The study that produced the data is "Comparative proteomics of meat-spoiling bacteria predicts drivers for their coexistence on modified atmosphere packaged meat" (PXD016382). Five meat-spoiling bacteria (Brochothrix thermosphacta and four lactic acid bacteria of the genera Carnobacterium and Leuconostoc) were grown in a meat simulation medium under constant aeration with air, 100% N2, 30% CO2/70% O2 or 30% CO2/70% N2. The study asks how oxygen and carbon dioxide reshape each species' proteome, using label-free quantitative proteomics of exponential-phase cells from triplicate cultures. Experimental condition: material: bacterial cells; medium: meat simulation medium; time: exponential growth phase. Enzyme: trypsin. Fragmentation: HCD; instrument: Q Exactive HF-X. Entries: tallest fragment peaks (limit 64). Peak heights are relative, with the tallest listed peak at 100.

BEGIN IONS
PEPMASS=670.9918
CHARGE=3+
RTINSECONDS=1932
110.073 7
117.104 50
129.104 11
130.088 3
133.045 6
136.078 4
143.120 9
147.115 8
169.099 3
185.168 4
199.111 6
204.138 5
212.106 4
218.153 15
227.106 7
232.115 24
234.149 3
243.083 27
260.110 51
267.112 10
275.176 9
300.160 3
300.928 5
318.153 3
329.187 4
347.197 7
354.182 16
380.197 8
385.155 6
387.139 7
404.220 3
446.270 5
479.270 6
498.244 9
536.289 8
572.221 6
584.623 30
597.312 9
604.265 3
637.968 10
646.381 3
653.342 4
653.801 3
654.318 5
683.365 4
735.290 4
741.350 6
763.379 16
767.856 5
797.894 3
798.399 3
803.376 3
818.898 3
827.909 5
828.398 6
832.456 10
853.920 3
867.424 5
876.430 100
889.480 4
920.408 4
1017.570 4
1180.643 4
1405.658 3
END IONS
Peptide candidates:
#1 VC[Carbamidomethyl]PEC[Carbamidomethyl]GQYKGE[Carbamidomethyl]TVVEAK (toss-up)
#2 VC[Carbamidomethyl]PEC[Carbamidomethyl]GQYK[Carbamidomethyl]GETVVEAK (long shot)
Same sequence; the site is what is uncertain.
From protein: Large ribosomal subunit protein bL32 (rpmF, A0A1D2KPS4)
Protein positions: 42-58
Precursor neutral mass: 2009.954 Da
Identified fragments (first sequence):
147.115  y1 +K
218.153  y2 +A
347.197  y3 +E
446.270  y4 +V
646.381  y6 +TV
832.456  y7 +E[Carbamidomethyl]
889.480  y8 +G
1017.570  y9 +K
1180.643  y10 +Y
683.365  y12(2+) +GQ
763.379  y13(2+) +C[Carbamidomethyl]
827.909  y14(2+) +E
876.430  y15(2+) +P
584.623  y15(3+)
637.968  y16(3+) +C[Carbamidomethyl]
260.110  b2 +VC[Carbamidomethyl]
129.104  y1-18
130.088  y1-17
329.187  y3-18
818.898  y14-18(2+)
867.424  y15-18(2+)
232.115  a2
199.111  int PE-28
227.106  int PE
300.160  int VEA
387.139  int C[Carbamidomethyl]PE
572.221  int PEC[Carbamidomethyl]GQ
735.290  int PEC[Carbamidomethyl]GQY
133.045  imm C(cam)
136.078  imm Y